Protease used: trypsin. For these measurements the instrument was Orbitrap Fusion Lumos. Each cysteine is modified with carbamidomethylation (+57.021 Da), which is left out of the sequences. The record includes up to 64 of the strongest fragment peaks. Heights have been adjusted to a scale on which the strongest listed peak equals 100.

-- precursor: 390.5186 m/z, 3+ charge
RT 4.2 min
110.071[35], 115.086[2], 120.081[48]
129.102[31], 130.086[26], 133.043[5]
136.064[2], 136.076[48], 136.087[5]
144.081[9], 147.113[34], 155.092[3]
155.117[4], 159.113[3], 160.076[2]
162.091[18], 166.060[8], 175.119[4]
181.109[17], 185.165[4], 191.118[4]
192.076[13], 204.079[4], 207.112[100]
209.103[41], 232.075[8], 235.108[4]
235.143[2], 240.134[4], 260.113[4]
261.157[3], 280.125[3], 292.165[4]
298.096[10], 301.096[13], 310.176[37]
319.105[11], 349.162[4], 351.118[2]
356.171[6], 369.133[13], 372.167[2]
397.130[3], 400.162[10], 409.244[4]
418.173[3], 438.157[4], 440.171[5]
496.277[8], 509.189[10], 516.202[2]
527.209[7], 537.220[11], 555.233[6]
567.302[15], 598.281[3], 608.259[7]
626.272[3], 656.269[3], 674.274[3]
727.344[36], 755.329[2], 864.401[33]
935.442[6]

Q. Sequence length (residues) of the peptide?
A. 10 residues long.

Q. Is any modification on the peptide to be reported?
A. Modifications to report: none.

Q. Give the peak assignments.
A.
m/z 147.113: y_1
m/z 310.176: y_2
m/z 409.244: y_3
m/z 496.277: y_4
m/z 727.344: y_6
m/z 864.401: y_7
m/z 935.442: y_8
m/z 235.108: b_2
m/z 674.274: b_6
m/z 129.102: y_1-H2O
m/z 130.086: y_1-NH3
m/z 292.165: y_2-H2O
m/z 656.269: b_6-H2O
m/z 207.112: a_2
m/z 181.109: internal AH-CO
m/z 204.079: internal CA-CO
m/z 209.103: internal AH
m/z 232.075: internal CA
m/z 298.096: internal HC
m/z 301.096: internal CAS-H2O
m/z 319.105: internal CAS
m/z 356.171: internal FAH
m/z 369.133: internal AHC
m/z 418.173: internal CASV
m/z 440.171: internal AHCA
m/z 516.202: internal FAHC
m/z 110.071: immonium H
m/z 120.081: immonium F
m/z 133.043: immonium C(cam)
m/z 136.076: immonium Y

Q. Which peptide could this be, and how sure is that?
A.
1. SFAHCASVYK - 0.99

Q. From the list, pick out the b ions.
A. b2 and b6.

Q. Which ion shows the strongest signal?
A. Peak m/z 207.112 -> a_2: the first 2 residues (SF), charge 1+, minus CO.

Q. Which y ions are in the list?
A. y1, y2, y3, y4, y6, y7 and y8.